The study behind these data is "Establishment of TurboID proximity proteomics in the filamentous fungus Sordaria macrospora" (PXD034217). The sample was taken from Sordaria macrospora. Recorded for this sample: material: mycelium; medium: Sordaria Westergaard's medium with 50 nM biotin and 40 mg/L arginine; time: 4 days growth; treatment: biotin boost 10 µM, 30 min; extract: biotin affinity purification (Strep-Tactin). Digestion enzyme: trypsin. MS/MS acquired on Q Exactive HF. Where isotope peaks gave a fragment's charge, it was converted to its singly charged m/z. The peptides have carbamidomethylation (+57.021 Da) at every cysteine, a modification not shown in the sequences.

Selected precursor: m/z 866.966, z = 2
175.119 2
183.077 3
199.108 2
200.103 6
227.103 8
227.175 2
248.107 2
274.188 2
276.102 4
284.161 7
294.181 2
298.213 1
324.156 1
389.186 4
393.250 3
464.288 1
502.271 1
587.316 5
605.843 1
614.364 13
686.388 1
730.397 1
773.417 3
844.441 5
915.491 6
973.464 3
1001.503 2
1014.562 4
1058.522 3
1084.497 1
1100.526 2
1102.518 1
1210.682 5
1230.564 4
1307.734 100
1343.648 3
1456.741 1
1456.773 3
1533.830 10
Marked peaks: 175.119 = y1 +R, 274.188 = y2 +V, 587.316 = y5 +PSE, 686.388 = y6 +V, 773.417 = y7 +S, 915.491 = y9 +AA, 1014.562 = y10 +V, 1210.682 = y12 +PV, 605.843 = y12 2+, 1307.734 = y13 +P, 1533.830 = y15 +PE, 200.103 = b2 +AQ, 183.077 = b2-NH3, 199.108 = int. PE-CO, 227.103 = int. PE, 284.161 = int. SVP, 294.181 = int. PPV, 324.156 = int. PEP, 393.250 = int. PPVV, 464.288 = int. PPVVA
Proposed sequence: AQPEPPVVAASVPSEVR
Estimated confidence: 99%
Elemental formula: C76H125N21O25 | Intensity explained: 75% | Cleavages seen: 10 of 16 | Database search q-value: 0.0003 | Organism: Sordaria macrospora | Neutral mass: 1731.917 Da